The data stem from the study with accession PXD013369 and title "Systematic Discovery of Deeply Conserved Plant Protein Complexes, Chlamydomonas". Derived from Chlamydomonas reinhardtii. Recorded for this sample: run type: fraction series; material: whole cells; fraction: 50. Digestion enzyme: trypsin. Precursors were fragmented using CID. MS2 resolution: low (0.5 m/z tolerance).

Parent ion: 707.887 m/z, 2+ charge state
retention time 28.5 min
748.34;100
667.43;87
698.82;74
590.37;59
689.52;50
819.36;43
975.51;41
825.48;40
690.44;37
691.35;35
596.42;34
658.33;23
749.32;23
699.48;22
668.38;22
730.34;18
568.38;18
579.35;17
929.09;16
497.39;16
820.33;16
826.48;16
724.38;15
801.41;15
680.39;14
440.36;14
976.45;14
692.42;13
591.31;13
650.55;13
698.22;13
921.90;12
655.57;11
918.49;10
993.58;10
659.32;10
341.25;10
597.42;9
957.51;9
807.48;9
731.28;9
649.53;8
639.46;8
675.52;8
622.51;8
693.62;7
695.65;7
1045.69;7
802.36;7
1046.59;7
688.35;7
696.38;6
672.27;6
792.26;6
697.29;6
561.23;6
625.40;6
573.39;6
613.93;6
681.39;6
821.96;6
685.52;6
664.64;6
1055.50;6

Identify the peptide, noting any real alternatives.
AVVAVGVAGTPSSSGR
ID confidence: 0.99
Other possibilities: none

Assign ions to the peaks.
m/z 341.25: b4
m/z 440.36: b5
m/z 497.39: b6
m/z 568.38: a7
m/z 590.37: y6
m/z 591.31: y6 iso1
m/z 596.42: b7
m/z 597.42: b7 iso1
m/z 639.46: a8
m/z 667.43: b8
m/z 668.38: b8 iso1
m/z 696.38: a9
m/z 698.82: parent-H2O 2+
m/z 724.38: b9
m/z 730.34: y8-H2O
m/z 731.28: y8-H2O iso1
m/z 748.34: y8
m/z 749.32: y8 iso1
m/z 801.41: y9-H2O
m/z 807.48: b10-H2O
m/z 819.36: y9
m/z 820.33: y9 iso1
m/z 825.48: b10
m/z 826.48: b10 iso1
m/z 918.49: y10
m/z 957.51: y11-H2O
m/z 975.51: y11
m/z 976.45: y11 iso1

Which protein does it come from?
Uncharacterized protein (CHLRE_06g278900v5, A0A2K3DPJ7), residues 486 to 501.

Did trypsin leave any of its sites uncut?
No.

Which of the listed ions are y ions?
y6, y8, y9, y10 and y11.

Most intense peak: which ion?
For m/z 748.34, the assignment is y8: the last 8 residues (GTPSSSGR), charge 1+.